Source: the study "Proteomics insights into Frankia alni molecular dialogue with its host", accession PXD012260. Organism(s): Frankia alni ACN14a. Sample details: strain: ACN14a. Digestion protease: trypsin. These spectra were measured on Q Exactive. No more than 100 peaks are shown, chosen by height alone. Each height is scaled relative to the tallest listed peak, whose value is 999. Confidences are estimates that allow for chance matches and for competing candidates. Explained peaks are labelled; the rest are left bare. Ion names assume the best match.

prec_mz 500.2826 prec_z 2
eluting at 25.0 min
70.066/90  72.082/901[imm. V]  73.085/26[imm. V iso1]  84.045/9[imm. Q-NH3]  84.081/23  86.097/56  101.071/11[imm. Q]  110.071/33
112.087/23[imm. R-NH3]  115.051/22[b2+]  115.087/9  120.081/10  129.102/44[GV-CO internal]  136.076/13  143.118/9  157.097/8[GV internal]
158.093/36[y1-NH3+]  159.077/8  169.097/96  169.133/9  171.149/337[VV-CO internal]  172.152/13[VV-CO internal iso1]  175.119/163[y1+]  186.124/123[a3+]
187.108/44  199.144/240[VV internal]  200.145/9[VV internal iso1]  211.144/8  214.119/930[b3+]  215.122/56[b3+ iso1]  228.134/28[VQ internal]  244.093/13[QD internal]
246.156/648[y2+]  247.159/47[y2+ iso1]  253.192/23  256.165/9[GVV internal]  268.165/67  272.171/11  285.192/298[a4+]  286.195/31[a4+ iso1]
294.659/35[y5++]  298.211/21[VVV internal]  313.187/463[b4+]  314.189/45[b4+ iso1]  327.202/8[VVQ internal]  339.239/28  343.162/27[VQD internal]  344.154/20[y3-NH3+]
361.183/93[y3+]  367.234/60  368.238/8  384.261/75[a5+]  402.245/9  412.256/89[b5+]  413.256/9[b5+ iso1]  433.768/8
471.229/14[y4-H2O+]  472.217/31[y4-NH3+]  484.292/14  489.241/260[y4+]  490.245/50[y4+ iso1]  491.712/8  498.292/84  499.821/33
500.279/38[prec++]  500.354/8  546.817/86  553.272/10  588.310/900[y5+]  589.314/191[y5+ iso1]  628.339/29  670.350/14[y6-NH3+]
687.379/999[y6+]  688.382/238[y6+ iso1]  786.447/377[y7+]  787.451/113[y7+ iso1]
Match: GGVVVVQDAR
Reliability: 0.99
Molecular formula: C42H74N14O14
Monoisotopic mass: 998.5509 Da
Error: -0.2 ppm
Matched intensity: 90%
Protein match: Dienelactone hydrolase domain-containing protein (FRAAL2875, Q0RLT5)
Organism: Frankia alni